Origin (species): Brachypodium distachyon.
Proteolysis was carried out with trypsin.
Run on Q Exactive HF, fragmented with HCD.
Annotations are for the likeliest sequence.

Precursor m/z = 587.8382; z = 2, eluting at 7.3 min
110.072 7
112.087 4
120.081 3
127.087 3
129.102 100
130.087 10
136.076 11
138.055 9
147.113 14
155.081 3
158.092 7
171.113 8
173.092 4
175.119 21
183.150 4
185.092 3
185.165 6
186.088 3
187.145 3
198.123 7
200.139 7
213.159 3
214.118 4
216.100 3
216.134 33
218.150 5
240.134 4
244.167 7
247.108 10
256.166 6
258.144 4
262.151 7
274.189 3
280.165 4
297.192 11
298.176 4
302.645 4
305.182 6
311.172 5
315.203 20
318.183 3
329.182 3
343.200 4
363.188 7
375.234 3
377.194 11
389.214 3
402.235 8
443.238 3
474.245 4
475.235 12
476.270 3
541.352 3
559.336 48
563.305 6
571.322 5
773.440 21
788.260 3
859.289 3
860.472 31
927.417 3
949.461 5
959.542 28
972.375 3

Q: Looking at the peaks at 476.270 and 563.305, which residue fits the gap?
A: Subtraction gives 87.035, which matches the residue mass of serine (S) (87.032).

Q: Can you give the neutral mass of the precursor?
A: Applying (m/z − 1.00728) × 2 yields 1173.662 Da.

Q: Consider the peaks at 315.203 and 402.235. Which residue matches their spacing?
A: The step is 87.032; serine (S) has residue mass 87.032 and matches it.

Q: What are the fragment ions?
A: {"129.102": "y1-H2O", "216.134": "b2", "860.472": "y8", "959.542": "y9", "773.440": "y7", "315.203": "b3", "147.113": "y1", "297.192": "b3-H2O", "130.087": "y1-NH3", "402.235": "b4", "198.123": "b2-H2O", "363.188": "y3", "563.305": "y5", "298.176": "b3-NH3", "258.144": "y2-H2O", "476.270": "y4"}

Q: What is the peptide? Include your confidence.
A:
1. SKVSPLSLSEK (99%)

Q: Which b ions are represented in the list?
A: b2, b3 and b4.

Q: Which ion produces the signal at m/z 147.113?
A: The signal at m/z 147.113 corresponds to y1, namely the last residue (K), charge 1+.

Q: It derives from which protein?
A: Small ribosomal subunit protein uS14c (rps14, B3TN49), residues 33 to 43.